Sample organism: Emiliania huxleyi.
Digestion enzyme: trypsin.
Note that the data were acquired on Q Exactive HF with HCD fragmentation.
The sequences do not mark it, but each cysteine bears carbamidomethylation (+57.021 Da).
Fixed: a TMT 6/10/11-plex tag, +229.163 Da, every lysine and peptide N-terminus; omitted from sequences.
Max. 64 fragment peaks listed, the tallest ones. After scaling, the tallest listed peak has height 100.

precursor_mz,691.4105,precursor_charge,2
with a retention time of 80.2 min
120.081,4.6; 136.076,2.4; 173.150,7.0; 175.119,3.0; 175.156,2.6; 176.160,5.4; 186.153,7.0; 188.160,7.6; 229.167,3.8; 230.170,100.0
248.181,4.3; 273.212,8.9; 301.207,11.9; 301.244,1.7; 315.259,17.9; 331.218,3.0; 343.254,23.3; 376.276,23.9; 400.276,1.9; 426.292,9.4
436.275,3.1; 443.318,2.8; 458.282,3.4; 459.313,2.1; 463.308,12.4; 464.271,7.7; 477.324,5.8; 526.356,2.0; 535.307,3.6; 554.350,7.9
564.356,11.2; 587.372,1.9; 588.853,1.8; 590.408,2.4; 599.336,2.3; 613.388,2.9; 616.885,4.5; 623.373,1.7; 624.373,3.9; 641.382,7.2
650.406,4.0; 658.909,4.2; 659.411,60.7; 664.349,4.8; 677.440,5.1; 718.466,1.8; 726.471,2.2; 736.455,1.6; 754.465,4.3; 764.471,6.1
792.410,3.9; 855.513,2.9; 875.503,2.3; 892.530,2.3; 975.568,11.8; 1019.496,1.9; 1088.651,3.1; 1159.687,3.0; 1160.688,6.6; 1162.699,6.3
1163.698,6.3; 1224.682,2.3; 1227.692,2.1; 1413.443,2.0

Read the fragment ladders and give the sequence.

The precursor at m/z 691.4105 with charge 2+ has a neutral mass of 1380.806 Da.

y-ion series, C-terminus onward, starting at 19.018 (water plus a proton):
y1 376.276: +357.258 = K(+229.16)
y2 477.324: +101.048 = T
y3 590.408: +113.084 = L/I
y4 718.466: +128.058 = Q
Gap from the last y ion to MH+: 663.35 = a gap, left open

b series (read from the N-terminus; start 1.007, a proton):
b1 301.207: +300.200 = A with the terminal +229.16
b2 464.271: +163.064 = Y
b3 535.307: +71.036 = A
b4 664.349: +129.042 = E
b5 792.410: +128.061 = Q
From the end of the b ladder to the whole peptide (MH+, less water): 571.39 = a gap, left open

The matched peptide is AYAEQLTK, calculated mass 1380.802 Da. These steps cannot tell L from I.

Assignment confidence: almost certain
Peaks accounted for: 136.076 = immonium Y | 230.170 = tag ion | 273.212 = a1 | 301.207 = b1 | 376.276 = y1 | 436.275 = a2 | 459.313 = y2-H2O | 464.271 = b2 | 477.324 = y2 | 535.307 = b3 | 590.408 = y3 | 664.349 = b4 | 718.466 = y4 | 792.410 = b5